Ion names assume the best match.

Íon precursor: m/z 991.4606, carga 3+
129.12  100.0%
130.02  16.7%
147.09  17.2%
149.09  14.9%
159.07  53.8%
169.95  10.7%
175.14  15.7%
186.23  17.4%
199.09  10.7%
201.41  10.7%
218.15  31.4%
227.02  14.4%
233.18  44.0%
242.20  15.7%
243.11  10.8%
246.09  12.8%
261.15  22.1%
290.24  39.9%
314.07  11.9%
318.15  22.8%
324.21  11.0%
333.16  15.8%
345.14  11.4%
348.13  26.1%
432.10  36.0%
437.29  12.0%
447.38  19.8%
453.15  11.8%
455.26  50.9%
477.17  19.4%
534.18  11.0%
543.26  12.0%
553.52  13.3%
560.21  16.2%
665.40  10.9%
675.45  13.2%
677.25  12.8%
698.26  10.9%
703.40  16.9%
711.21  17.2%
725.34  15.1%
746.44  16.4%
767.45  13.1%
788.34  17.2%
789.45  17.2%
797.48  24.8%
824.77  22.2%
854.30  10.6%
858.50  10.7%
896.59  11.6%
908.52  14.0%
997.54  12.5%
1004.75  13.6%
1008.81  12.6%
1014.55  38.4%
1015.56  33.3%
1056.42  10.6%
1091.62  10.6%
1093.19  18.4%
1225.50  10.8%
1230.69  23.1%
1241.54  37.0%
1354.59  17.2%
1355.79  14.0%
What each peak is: [(147.09, "y_1 +K"), (218.15, "y_2 +A"), (333.16, "y_3 +D"), (447.38, "y_4 +N"), (675.45, "y_6 +DL"), (788.34, "y_7 +L"), (1014.55, "y_9 +PE"), (1230.69, "y_11 +SE"), (318.15, "b_2 +WM"), (432.10, "b_3 +N"), (725.34, "b_6 +VGH"), (854.30, "b_7 +E"), (1241.54, "b_10 +EEE"), (1354.59, "b_11 +L"), (1093.19, "b_18^2+"), (129.12, "y_1-H2O"), (543.26, "y_5-NH3"), (997.54, "y_9-NH3"), (290.24, "a_2"), (560.21, "y_5 or a_5"), (159.07, "imm. W"), (1355.79, "b_11 iso1")]
Proposed peptide: WMNVGHEEEELKPYSEPELDLNDAK (high, 99%)
Modifications: none
Theoretical neutral mass: 2971.3546 Da
Precursor mass error: +1.8 ppm
Intensity explained: 46%
Cleavages seen: 14 of 24
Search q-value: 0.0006
Protein match: Serine/threonine-protein kinase MARK1 (Mark1, O08678)
Protein positions: 310-334
Order taken from the database: W1-M2, V4-H6, K12-Y14, S15-E16, P17-E18, D20-L21

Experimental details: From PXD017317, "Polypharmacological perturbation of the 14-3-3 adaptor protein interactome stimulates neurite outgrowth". Sampled organism(s): Rattus norvegicus. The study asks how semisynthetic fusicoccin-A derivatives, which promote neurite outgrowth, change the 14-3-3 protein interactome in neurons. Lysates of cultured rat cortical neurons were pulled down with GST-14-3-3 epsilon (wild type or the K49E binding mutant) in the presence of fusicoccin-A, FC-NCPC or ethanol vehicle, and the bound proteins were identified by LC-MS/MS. Conditions of this sample: material: cortical neuron lysate; time: 7 days in vitro; extract: GST-14-3-3 epsilon pull-down. Digestion was done with trypsin. Instrument: Orbitrap Fusion. Fragment masses are of low resolution, good to about 0.5 m/z.